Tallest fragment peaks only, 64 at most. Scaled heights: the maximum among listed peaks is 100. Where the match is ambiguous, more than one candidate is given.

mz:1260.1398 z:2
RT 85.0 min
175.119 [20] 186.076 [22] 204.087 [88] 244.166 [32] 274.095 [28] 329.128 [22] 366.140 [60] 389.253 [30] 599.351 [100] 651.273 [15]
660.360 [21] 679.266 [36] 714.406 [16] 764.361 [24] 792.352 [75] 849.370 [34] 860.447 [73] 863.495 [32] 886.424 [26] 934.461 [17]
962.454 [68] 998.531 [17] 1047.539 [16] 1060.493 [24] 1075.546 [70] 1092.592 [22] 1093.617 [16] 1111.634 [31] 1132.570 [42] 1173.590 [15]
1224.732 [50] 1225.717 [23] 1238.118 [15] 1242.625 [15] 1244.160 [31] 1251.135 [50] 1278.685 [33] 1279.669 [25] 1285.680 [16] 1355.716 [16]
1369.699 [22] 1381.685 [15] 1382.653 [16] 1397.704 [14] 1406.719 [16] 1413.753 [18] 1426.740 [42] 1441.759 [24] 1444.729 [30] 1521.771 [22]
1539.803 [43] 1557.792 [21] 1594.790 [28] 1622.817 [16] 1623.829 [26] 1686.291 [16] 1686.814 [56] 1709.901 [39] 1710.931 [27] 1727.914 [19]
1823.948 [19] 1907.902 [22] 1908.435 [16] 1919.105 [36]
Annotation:
| m/z | ion |
|---|---|
| 175.119 | y1+ |
| 389.253 | y3+ |
| 660.360 | y6+ |
| 860.447 | y8+ |
| 1444.729 | y13+ |
| 1727.914 | y16+ |
| 679.266 | b6+ |
| 792.352 | b7+ |
| 849.370 | b8+ |
| 962.454 | b9+ |
| 1075.546 | b10+ |
| 1132.570 | b11+ |
| 1441.759 | b14+ |
| 1060.493 | y9-H2O+ |
| 1173.590 | y10-H2O+ |
| 1369.699 | y12-H2O+ |
| 1426.740 | y13-H2O+ |
| 1539.803 | y14-H2O+ |
| 1709.901 | y16-H2O+ |
| 1710.931 | y16-NH3+ |
| 651.273 | a6+ |
| 934.461 | a9+ |
| 1047.539 | a10+ |
| 1251.135 | p-H2O++ |
Top hit: GPEEEHLGILGPVIW[+31.9898]AEVGDTIR
Est. probability: 90%
Modified residues: dioxidation on W15; Chemical formula: C112H175N29O37; Share of listed intensity explained: 43%; Bond coverage: 11 of 22; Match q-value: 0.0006; Protein match: Ceruloplasmin (CP, P00450); Measured neutral mass: 2518.265 Da; Order taken from the database: G1-H6, P12-I14, A16-E17, V18-D20, T21-I22

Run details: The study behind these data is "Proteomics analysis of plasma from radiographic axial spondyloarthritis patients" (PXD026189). Source organism: Homo sapiens. Plasma depleted of six abundant proteins (Hu6 affinity cartridge), short SDS-PAGE migration, single band excised, trypsin digestion, label-free LC-MS/MS on Q Exactive HF. Experimental condition: material: depleted plasma; time: baseline; treatment: none (pre-treatment); clinical group: axial spondyloarthritis, responder. Protease: trypsin. Instrument: Q Exactive HF.